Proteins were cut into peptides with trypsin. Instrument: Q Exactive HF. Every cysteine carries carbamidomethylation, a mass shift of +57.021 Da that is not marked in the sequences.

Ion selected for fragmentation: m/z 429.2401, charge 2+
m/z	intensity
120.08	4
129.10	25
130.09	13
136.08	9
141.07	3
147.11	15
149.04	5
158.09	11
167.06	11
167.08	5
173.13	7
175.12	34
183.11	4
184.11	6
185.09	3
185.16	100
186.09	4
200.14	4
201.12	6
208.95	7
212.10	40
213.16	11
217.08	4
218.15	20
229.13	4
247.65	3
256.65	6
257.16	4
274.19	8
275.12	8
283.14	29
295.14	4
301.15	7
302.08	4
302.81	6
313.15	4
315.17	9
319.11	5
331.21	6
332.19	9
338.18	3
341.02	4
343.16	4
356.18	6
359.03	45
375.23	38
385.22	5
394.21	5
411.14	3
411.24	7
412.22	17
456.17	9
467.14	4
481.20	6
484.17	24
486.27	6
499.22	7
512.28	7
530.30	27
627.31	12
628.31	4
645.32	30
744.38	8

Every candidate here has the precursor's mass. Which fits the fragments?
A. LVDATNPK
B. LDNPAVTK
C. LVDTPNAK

Option: C; peptide: LVDTPNAK. Matched b and y ion counts: 5 for A, 3 for B and 7 for C.

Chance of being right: 0.99
Annotated peaks: 185.16 -> a2, 645.32 -> y6, 283.14 -> internal PNA, 530.30 -> y5, 129.10 -> y1-H2O, 218.15 -> y2, 412.22 -> y4-NH3, 147.11 -> y1, 130.09 -> y1-NH3, 627.31 -> y6-H2O, 213.16 -> b2, 332.19 -> y3, 315.17 -> y3-NH3, 744.38 -> y7, 512.28 -> y5-H2O, 411.24 -> y4-H2O, 201.12 -> y2-NH3, 313.15 -> internal TPN, 200.14 -> y2-H2O